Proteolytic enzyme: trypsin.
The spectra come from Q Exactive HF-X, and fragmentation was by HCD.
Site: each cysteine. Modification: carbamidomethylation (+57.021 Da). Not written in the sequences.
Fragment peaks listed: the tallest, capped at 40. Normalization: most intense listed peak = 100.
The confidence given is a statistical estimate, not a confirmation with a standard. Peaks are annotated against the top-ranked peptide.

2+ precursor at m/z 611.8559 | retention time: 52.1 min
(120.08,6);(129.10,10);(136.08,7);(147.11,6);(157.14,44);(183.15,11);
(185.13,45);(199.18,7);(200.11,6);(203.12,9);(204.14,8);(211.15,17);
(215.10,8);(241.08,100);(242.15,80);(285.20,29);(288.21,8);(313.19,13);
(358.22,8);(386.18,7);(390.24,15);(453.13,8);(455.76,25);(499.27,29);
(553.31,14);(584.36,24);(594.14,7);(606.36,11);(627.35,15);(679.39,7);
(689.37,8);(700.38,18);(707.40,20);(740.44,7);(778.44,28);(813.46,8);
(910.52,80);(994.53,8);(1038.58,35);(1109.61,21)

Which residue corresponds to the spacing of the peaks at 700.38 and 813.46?
The match is leucine or isoleucine (L/I): gap 113.08, residue mass 113.08.

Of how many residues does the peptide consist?
The peptide has 12 residues.

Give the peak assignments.
147.11 is y1, 204.14 is y2, 390.24 is y4, 553.31 is y5, 700.38 is y6, 813.46 is y7, 910.52 is y8, 455.76 is y8(2+), 1038.58 is y10, 1109.61 is y11, 185.13 is b2, 242.15 is b3, 313.19 is b4, 129.10 is y1-H2O, 285.20 is y3-H2O, 157.14 is a2, 183.15 is internal PL-CO, 200.11 is internal AGA, 211.15 is internal PL, 358.22 is internal PLF, 120.08 is imm. F, 136.08 is imm. Y

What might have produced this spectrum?
IAGAPLFYSVGK, very high
Likely co-fragmented peptide: ANKAELIESVATSTGLTK (3+, m/z 611.68): 606.36 is y6, 627.35 is b6, 707.40 is y7, 740.44 is b7, 778.44 is y8